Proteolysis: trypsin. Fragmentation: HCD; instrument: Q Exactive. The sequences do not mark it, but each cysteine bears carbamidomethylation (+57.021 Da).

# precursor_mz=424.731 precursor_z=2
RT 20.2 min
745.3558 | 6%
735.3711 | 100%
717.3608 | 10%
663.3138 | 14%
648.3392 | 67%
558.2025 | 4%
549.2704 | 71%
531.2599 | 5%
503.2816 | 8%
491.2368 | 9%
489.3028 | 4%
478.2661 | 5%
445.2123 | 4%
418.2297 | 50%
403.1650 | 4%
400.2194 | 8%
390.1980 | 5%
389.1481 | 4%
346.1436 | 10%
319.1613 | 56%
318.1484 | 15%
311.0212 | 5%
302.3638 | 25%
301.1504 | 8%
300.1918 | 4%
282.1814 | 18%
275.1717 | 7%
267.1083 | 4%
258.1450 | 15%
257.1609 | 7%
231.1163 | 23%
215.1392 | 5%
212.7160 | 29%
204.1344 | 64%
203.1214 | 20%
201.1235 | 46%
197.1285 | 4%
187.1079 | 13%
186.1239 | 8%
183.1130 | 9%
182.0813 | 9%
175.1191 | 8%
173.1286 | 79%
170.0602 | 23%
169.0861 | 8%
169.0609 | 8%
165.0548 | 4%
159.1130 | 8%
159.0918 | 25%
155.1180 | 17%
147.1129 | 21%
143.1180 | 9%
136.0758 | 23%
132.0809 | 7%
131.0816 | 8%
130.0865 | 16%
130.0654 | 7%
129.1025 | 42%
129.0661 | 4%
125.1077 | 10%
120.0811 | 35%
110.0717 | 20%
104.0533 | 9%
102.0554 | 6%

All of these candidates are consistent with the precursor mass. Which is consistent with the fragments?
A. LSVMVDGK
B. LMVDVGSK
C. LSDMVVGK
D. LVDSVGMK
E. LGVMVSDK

It's A: LSVMVDGK. Totals of matched b and y ions: 9 for A, 2 for B, 5 for C, 2 for D and 2 for E.

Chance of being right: 99%
Ion assignments: imm(M) (104.0533); y1-H2O (129.1025); y1-NH3 (130.0865); y1 (147.1129); a2 (173.1286); b2-H2O (183.1130); y2-H2O (186.1239); y2-NH3 (187.1079); b2 (201.1235); internal VM-CO (203.1214); y2 (204.1344); internal VM (231.1163); b3-H2O (282.1814); b3 (300.1918); y3-H2O (301.1504); internal SVM (318.1484); y3 (319.1613); internal MVD (346.1436); y4-H2O (400.2194); internal MVDG (403.1650); y4 (418.2297); internal VMVD (445.2123); y5-H2O (531.2599); y5 (549.2704); y6 (648.3392); y7-H2O (717.3608); y7 (735.3711)